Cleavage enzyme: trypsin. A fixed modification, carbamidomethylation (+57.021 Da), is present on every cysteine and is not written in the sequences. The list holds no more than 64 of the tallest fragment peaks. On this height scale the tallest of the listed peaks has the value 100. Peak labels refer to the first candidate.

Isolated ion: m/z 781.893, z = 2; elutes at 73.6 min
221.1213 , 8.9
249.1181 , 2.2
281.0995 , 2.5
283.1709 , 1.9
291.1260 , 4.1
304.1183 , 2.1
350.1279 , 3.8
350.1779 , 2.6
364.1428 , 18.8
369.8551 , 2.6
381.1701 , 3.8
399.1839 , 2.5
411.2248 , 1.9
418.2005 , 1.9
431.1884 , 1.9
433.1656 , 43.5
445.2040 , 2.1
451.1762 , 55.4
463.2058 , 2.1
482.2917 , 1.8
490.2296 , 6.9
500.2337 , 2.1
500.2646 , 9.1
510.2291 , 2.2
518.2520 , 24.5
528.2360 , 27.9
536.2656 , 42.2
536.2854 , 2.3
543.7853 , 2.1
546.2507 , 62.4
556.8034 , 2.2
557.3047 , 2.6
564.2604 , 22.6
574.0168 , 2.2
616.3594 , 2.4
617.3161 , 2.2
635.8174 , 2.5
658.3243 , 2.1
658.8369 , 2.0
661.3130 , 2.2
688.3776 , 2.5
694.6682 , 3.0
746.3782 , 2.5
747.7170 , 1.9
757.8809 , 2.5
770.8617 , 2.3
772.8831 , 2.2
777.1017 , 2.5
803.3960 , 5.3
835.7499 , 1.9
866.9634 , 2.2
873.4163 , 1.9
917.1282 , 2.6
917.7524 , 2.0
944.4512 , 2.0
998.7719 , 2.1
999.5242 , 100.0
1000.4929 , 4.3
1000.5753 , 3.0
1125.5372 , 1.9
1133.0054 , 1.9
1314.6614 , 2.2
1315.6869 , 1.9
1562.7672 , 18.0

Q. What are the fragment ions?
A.
  490.23 y3+
  688.38 y5+
  803.40 y6+
  999.52 y8+
  500.26 y8++
  556.80 y9++
  1314.66 y11+
  249.12 b2+
  364.14 b3+
  451.18 b4+
  564.26 b5+
  661.31 b6+
  433.17 b4-H2O+
  546.25 b5-H2O+
  536.27 a5+
  772.88 prec-H2O++
  1562.77 prec+
  557.30 y9++ M+1

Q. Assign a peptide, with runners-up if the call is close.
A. {"TFDSIPVDVVEWR": "confident, 99%"}

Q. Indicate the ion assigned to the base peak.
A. For m/z 999.5242, the assignment is y8+: the last 8 residues (PVDVVEWR), charge 1+.

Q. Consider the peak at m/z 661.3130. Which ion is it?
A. Peak at m/z 661.3130, assigned b6+: the first 6 residues (TFDSIP), charge 1+.

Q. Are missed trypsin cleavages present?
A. Missed cleavages: none.

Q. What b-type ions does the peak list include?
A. b2, b3, b4, b5 and b6.